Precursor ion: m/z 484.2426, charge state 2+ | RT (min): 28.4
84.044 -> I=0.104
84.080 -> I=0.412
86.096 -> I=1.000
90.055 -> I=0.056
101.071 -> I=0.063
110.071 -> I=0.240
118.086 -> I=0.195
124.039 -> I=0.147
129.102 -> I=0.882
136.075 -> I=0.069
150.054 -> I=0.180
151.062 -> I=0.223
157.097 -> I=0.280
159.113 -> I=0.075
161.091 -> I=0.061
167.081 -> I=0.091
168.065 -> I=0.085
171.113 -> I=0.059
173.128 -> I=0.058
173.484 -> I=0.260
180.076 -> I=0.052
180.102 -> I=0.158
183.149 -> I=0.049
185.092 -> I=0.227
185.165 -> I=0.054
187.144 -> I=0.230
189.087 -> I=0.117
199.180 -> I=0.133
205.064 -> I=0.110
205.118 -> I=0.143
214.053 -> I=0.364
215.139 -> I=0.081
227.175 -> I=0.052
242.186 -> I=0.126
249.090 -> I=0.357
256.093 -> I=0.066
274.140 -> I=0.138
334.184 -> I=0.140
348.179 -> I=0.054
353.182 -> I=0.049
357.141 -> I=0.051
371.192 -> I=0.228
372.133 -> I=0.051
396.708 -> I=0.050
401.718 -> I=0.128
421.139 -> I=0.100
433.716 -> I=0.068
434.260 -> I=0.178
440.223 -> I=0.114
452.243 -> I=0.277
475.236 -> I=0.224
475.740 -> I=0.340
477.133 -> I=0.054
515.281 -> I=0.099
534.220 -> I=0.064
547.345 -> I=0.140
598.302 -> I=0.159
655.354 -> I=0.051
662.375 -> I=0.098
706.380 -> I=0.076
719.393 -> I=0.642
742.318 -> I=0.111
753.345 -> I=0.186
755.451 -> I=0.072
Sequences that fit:
1. TM[Oxidation]GDIKTSV - high, 99%
Chemical formula: C39H70N10O16S
Bonds covered: 7 of 8
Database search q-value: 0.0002
Residues whose order the peaks leave open: K6-T7
Labelled peaks: imm. L/I = 86.096; y7 = 719.393; imm. K-NH3 = 84.080; b2 = 249.090; parent-CH4SO++ = 452.243; b2-CH4SO = 185.092; parent-H2O++ = 475.236; y1 = 118.086; y4 = 434.260; y2 = 205.118; y5 = 547.345; y8-CH4SO++ = 401.718; b4 = 421.139; y6 = 662.375; y8++ = 433.716; b5 = 534.220; b4-CH4SO = 357.141
Another precursor seems to contribute: ILM[Oxidation]HSPPSA, 2+, precursor 484.75. Ions: y1 = 90.055; b2 = 227.175; y3 = 274.140; y4 = 371.192; b5 = 598.302; y7 = 742.318

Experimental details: The sample comes from Homo sapiens. Recorded for this sample: run type: fraction series; strain: SK-N-MC expressing HLA-A*02:01; material: cells; health: Ewing sarcoma; treatment: interferon gamma; dose: 100 IU/mL; time: 24 h; extract: HLA class I peptides (bb7.2 immunoprecipitation); fraction: 3. The peptides under study were measured in the absence of a protease digestion step. The measurements used Orbitrap Fusion as the mass spectrometer and HCD for fragmentation.